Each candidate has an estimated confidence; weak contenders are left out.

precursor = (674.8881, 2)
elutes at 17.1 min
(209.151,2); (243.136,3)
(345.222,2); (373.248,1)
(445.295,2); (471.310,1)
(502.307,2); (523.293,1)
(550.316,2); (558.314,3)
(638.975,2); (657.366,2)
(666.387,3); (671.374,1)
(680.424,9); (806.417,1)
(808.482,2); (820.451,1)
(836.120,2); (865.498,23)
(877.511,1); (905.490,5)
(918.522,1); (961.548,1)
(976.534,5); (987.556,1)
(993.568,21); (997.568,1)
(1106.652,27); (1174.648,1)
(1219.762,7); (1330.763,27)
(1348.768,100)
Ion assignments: 243.136 -> b2; 345.222 -> y3; 523.293 -> b5-18; 666.387 -> p-17^2; 680.424 -> y6; 806.417 -> b7; 808.482 -> y7; 865.498 -> y8; 905.490 -> b8; 976.534 -> y9-17; 993.568 -> y9; 1106.652 -> y10; 1174.648 -> b11; 1348.768 -> p
Proposed peptide: ELLQGQHVVAVR
Match confidence: almost certain
Theoretical neutral mass: 1347.7623 Da
Precursor error: -0.5 ppm
Explained intensity: 77%
Backbone bonds with an ion: 9 of 11
Source protein: Ribosomal protein L13 (AM587_10011751, W2JUG3)
Residues: 26-37
Species: Phytophthora nicotianae
Order not shown by the fragments: E1-L2, A10-V11

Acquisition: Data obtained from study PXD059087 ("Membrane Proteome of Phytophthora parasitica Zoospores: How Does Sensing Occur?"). Species of origin: Phytophthora nicotianae. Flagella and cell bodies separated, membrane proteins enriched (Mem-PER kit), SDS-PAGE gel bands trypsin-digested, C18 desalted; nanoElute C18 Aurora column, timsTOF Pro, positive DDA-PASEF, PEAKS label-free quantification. Conditions of this sample: material: zoospore flagella membrane fraction; time: zoospore stage; medium: V8 liquid medium, then 2% water agar for 7 days, zoospores released in water; extract: membrane-enriched (Mem-PER), SDS-PAGE gel band in-gel tryptic digest. Digestion: trypsin. MS used: timsTOF Pro.